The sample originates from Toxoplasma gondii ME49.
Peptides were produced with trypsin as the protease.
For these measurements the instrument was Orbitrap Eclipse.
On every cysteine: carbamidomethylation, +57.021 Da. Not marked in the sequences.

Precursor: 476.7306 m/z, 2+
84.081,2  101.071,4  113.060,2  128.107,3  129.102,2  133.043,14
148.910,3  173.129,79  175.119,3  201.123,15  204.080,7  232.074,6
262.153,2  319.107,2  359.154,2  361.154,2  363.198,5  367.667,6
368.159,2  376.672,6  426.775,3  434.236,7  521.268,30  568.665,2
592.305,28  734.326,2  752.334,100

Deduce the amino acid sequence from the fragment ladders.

Taking the precursor at m/z 476.7306 with its charge of 2+, we get a neutral mass of 951.447 Da.

y-ion series, C-terminus onward, starting at 19.018 (water plus a proton):
y1 175.119: +156.101 = R
y2 262.153: +87.034 = S
y3 363.198: +101.045 = T
y4 434.236: +71.038 = A
y5 521.268: +87.032 = S
y6 592.305: +71.037 = A
y7 752.334: +160.029 = C(+57.02)
The whole peptide (MH+) lies 200.12 above the last y ion, matching possibly L/I + S, or T + V

The b series goes from the N-terminus, and its starting value is a proton (1.007):
b2 201.123: +200.116 = possibly L/I + S, or T + V
b3 361.154: +160.031 = C(+57.02)

Partial sequence: [200.116 Da]CASATSR.

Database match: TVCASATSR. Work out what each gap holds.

200.116: TV, 200.116 by calculation
Calculated mass 951.444 Da; observed 951.447 Da.

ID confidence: 99%
Identified fragments: {"175.119": "y1", "262.153": "y2", "363.198": "y3", "434.236": "y4", "521.268": "y5", "592.305": "y6", "752.334": "y7", "376.672": "y7^2+", "201.123": "b2", "361.154": "b3", "734.326": "y7-18", "367.667": "y7-18^2+", "368.159": "y7-17^2+", "173.129": "a2", "204.080": "int(CA-28)", "232.074": "int(CA)", "319.107": "int(CAS)", "133.043": "Imm-C(cam)"}